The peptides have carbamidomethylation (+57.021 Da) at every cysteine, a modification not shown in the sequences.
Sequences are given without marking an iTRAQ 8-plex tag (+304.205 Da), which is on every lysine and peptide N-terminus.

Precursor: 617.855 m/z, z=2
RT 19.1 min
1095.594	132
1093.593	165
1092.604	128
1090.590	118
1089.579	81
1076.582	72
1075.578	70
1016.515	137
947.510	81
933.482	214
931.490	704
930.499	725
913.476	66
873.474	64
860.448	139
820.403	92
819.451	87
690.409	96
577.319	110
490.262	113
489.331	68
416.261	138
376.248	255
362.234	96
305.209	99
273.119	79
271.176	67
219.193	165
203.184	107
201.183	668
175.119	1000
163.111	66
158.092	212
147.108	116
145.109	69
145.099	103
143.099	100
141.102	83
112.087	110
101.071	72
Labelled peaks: 175.119 is y1+, 416.261 is y3+, 873.474 is y8+, 362.234 is b1+, 577.319 is b4+, 690.409 is b5+, 819.451 is b6+, 947.510 is b7+, 158.092 is y1-NH3+, 271.176 is y2-NH3+, 101.071 is imm Q, 112.087 is imm R-NH3
Call: GGTGIEQLR (confident)
Modified residues: only the fixed ones; Formula: C45[13C]7H91N16[15N]O17; Calculated mass: 1233.6984 Da; Intensity explained: 30%; Order not shown by the fragments: G2-G4

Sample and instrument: This one is from Microcystis aeruginosa. The sample: strain: FACHB-905; material: cells; medium: BG-11 with varied phosphorus; time: 7 days; mixed conditions: phosphorus 5.4 mg/L (2 replicates), 0.054 mg/L (3 replicates), 0 mg/L (3 replicates); fraction: SCX fraction 5. The enzyme used for digestion was trypsin. Acquired on Q Exactive HF with HCD.